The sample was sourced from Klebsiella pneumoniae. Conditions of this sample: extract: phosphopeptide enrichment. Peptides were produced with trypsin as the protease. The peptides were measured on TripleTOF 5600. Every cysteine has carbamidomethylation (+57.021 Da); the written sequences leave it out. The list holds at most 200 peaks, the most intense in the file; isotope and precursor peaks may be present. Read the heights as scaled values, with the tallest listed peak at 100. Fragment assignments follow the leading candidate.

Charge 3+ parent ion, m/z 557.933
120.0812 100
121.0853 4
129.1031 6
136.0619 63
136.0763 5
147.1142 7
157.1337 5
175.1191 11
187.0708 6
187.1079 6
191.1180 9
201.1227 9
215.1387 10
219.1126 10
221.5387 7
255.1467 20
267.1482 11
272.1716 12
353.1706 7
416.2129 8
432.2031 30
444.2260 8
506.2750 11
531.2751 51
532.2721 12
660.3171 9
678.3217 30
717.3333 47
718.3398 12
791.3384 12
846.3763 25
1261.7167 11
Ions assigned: y1 at 175.1191, y2 at 272.1716, y3 at 432.2031, y4 at 531.2751, y5 at 660.3171, y6 at 717.3333, y7 at 846.3763, y2-NH3 at 255.1467, a2 at 215.1387, internal EG at 187.0708, internal AF-CO at 191.1180, internal AF at 219.1126, immonium F at 120.0812, immonium F M+1 at 121.0853, y6 M+1 at 718.3398
Suggested sequence: EIAFFFAEGEVCPR (99%)
Elemental formula: C77H110N18O22S; Monoisotopic mass: 1670.7763 Da; Share of listed intensity explained: 62%; Bonds covered: 7 of 13; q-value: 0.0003; From protein: Nucleoside diphosphate kinase (ndk, A6TCD7); Taxon: Klebsiella pneumoniae; Neutral mass: 1670.777 Da; Order not shown by the fragments: E1-A7